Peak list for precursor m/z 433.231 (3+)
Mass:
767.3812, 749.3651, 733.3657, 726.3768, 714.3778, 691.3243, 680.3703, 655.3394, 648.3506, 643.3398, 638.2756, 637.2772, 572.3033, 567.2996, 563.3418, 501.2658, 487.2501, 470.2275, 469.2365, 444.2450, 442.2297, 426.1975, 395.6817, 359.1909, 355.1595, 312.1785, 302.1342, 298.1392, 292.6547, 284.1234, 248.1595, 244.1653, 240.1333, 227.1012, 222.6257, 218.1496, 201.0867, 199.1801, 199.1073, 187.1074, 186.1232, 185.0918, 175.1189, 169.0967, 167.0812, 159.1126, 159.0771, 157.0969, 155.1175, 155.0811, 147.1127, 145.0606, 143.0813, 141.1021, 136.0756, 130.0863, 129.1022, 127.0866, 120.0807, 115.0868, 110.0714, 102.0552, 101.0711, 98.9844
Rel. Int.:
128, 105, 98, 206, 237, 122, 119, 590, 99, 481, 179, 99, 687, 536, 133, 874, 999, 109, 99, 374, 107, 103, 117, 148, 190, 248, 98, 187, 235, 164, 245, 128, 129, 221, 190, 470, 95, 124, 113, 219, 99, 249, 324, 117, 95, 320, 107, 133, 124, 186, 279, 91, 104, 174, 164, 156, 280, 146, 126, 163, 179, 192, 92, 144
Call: [Carbamidomethyl]-KTEAPAAAGPEAK - uncertain; alternatively K[Carbamidomethyl]TEAPAAAGPEAK - outside chance
These differ only in where the modification sits.
Measured neutral mass: 1296.671 Da
Fragment annotation (best match): y1 (147.1127); y2 (218.1496); y4 (444.2450); y4++ (222.6257); y5 (501.2658); y6 (572.3033); y7 (643.3398); y8 (714.3778); b1 (186.1232); b4 (487.2501); b5++ (292.6547); b6 (655.3394); b7 (726.3768); y1-H2O (129.1022); y1-NH3 (130.0863); b4-H2O (469.2365); b4-NH3 (470.2275); internal AA-CO (115.0868); internal GP-CO (127.0866); internal AP-CO (141.1021); internal AA (143.0813); internal GP (155.0811); internal AP (169.0967); internal PE-CO (199.1073); internal EA (201.0867); internal PE (227.1012); internal APA (240.1333); internal GPE (284.1234); internal EAP (298.1392); internal TEA (302.1342); internal AGPE (355.1595); imm(E) (102.0552)

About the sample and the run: Sample origin: Mus musculus. The protein sample was treated with trypsin for digestion. The mass spectrometer used was Q Exactive Plus, with HCD as the fragmentation method.